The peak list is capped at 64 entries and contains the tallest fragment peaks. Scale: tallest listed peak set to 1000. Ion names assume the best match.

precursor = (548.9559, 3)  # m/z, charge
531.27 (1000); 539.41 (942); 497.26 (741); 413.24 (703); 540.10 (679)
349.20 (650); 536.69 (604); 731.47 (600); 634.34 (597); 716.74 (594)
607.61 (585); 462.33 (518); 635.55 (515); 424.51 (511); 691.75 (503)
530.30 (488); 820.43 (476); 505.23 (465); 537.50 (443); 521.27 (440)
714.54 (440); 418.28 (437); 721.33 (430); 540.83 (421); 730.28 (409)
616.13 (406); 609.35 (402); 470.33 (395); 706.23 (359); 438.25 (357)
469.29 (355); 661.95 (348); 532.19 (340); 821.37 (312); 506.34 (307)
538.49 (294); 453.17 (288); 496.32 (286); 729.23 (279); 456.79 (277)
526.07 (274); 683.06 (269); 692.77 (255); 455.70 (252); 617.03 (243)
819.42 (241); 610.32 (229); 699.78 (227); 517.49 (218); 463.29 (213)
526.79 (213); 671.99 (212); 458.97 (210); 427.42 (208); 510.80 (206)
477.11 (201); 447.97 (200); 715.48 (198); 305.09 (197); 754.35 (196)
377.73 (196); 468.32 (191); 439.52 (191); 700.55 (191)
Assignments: 305.09 [y3 +ASK], 418.28 [y4 +L], 505.23 [y5 +S], 634.34 [y6 +E], 820.43 [y8 +SV], 517.49 [y11++ +AAA], 754.35 [b9], 377.73 [b9++], 413.24 [b10++ +A], 456.79 [b11++ +S], 453.17 [b5-NH3], 821.37 [y8 iso1]
Peptide call: AQAQAAAAAASVESLASK
Estimated confidence: high, 99%
Formula: C68H117N21O26
Theoretical neutral mass: 1643.8479 Da
Precursor error: -1.2 ppm
Intensity explained: 18%
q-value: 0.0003
Observed mass: 1643.846 Da

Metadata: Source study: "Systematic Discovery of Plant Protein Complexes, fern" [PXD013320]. The origin of the sample is Ceratopteris richardii. Sample details: run type: fraction series; material: frond extract; extract: native extract, size exclusion chromatography. Cleaved with trypsin. Measurements were performed with Orbitrap Fusion as the instrument. Fragment tolerance: 0.5 m/z.